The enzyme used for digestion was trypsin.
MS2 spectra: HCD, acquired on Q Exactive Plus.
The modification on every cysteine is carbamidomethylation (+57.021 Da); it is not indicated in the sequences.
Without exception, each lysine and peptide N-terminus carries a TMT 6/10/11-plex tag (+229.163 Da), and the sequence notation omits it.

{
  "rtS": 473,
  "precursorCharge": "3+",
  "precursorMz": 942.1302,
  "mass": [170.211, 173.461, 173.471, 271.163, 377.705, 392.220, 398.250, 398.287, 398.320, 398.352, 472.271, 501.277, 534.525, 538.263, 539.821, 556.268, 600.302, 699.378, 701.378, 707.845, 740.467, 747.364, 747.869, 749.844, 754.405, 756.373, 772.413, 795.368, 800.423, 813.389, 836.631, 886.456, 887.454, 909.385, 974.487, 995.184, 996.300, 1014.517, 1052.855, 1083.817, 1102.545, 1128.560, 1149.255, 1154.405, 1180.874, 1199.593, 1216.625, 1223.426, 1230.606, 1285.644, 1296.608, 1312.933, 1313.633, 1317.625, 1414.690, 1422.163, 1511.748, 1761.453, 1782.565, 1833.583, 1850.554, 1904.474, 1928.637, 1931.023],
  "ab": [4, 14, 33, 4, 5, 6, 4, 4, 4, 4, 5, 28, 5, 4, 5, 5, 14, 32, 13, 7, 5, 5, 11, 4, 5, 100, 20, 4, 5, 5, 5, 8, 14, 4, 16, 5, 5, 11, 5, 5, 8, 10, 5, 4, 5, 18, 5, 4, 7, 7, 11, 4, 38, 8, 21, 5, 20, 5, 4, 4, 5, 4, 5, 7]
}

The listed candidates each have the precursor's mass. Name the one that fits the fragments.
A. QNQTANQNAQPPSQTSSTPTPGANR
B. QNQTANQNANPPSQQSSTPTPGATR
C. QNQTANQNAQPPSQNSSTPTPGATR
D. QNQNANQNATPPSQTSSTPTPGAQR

Option: B; peptide: QNQTANQNANPPSQQSSTPTPGATR. Matched b and y ions per candidate: 8 for A, 21 for B, 13 for C and 9 for D.

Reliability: 0.99
Fragment annotation: 472.271 b2, 501.277 y5, 538.263 PPSQQ internal, 699.378 y7, 701.378 b4, 707.845 y14++, 747.364 y15-H2O++, 747.869 y15-NH3++, 754.405 b5-H2O, 756.373 y15++, 772.413 b5, 800.423 y8, 813.389 y16++, 886.456 b6, 887.454 y9, 974.487 y10, 1014.517 b7, 1102.545 y11, 1128.560 b8, 1199.593 b9, 1230.606 y12, 1285.644 a10, 1296.608 b10-NH3, 1313.633 b10, 1317.625 y13, 1414.690 y14, 1511.748 y15